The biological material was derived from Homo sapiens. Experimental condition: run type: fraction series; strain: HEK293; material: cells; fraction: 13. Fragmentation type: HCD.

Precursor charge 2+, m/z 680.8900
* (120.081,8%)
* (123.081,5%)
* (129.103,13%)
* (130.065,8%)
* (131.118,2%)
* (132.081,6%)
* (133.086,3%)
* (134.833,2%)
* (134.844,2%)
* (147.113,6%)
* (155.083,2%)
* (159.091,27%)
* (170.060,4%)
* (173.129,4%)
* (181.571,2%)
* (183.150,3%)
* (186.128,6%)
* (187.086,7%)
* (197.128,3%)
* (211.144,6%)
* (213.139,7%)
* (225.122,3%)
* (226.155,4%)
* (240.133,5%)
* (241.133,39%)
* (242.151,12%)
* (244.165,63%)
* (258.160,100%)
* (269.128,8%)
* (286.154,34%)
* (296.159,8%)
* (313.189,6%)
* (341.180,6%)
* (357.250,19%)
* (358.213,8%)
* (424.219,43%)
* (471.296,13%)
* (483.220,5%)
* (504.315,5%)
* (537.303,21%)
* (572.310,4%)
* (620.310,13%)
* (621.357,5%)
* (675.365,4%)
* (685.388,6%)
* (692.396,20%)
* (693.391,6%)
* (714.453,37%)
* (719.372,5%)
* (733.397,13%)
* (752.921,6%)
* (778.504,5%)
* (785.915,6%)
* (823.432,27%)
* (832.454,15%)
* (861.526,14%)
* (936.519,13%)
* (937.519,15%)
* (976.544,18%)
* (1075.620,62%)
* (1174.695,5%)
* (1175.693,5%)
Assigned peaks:
- y1 +K, 147.113
- y2 +P, 244.165
- y3 +L, 357.250
- y4 +F, 504.315
- y6 +PL, 714.453
- y7 +F, 861.526
- y8 +D, 976.544
- y9 +V, 1075.620
- y10 +V, 1174.695
- b2 +WV, 286.154
- y1-H2O, 129.103
- y2-H2O, 226.155
- a2, 258.160
- internal PL-CO, 183.150
- internal PL, 211.144
- internal FPL, 358.213
- internal PLFL, 471.296
- imm. F, 120.081
- imm. W, 159.091
- y10 isotope, 1175.693
Putative IDs: {"WVVDFPLFLPK": "secure, 99%"}
Calculated mass: 1359.7591 Da
Precursor error: +4.7 ppm
Explained intensity: 54%
Precursor neutral mass: 1359.765 Da